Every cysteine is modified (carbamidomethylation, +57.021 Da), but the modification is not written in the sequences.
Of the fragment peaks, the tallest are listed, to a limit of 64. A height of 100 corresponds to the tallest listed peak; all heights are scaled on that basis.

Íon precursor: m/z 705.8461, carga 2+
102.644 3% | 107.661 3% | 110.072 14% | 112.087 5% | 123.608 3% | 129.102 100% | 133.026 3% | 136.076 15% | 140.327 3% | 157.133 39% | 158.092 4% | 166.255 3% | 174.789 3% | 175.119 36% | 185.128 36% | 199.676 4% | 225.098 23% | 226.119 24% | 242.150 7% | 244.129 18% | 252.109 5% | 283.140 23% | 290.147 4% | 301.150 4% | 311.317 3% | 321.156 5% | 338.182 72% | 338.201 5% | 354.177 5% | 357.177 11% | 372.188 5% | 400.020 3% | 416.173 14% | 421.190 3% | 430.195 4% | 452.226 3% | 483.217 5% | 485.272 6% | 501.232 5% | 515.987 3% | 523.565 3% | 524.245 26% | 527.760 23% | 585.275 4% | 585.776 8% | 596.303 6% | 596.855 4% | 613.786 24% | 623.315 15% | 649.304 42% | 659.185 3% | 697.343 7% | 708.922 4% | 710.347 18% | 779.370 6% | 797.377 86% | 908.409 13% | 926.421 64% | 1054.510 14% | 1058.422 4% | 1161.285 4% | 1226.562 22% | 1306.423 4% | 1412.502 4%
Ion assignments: y1 +R at 175.119, y2 +Y at 338.182, y4 +GE at 524.245, y5 +V at 623.315, y6 +S at 710.347, y7 +S at 797.377, y8 +E at 926.421, y9 +K at 1054.510, y9^2+ at 527.760, y10^2+ +D at 585.275, y11 +G at 1226.562, y11^2+ at 613.786, y12^2+ +A at 649.304, b2 +IA at 185.128, b3 +G at 242.150, b4 +D at 357.177, b5 +K at 485.272, y1-NH3 at 158.092, y2-NH3 at 321.156, y7-H2O at 779.370, y8-H2O at 908.409, b6-H2O at 596.303, a2 at 157.133, int DK at 244.129, int GDK at 301.150, int AGDK at 372.188, int GDKE at 430.195, Imm-R-NH3 at 112.087, Imm-Y at 136.076
Leading candidate: IAGDKESSVGEYR (99%)
Mods: none; Monoisotopic mass: 1409.6787 Da; Precursor mass error: -0.7 ppm; Backbone bonds with an ion: 11 of 12; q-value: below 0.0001; From protein: Exported protein (VSAL_II0969, B6ESN2); Neutral mass: 1409.678 Da; Residues whose order the peaks leave open: G10-E11

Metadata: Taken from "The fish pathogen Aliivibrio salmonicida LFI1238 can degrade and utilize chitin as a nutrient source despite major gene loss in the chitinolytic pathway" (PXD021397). Sample from Aliivibrio salmonicida LFI1238. The study tests whether the fish pathogen Aliivibrio salmonicida LFI1238 can degrade and use chitin despite gene decay in its chitinolytic pathway. Proteomics was done on cultures grown on beta-chitin as the sole carbon source, split into supernatant, cell pellet and substrate-bound fractions, to detect the chitinase and lytic polysaccharide monooxygenases. Recorded for this sample: strain: LFI1238; medium: minimal medium with 1% beta-chitin as sole carbon source; time: mid-exponential phase. The protease used was trypsin. Instrument used: Q Exactive. Fragmentation used: HCD.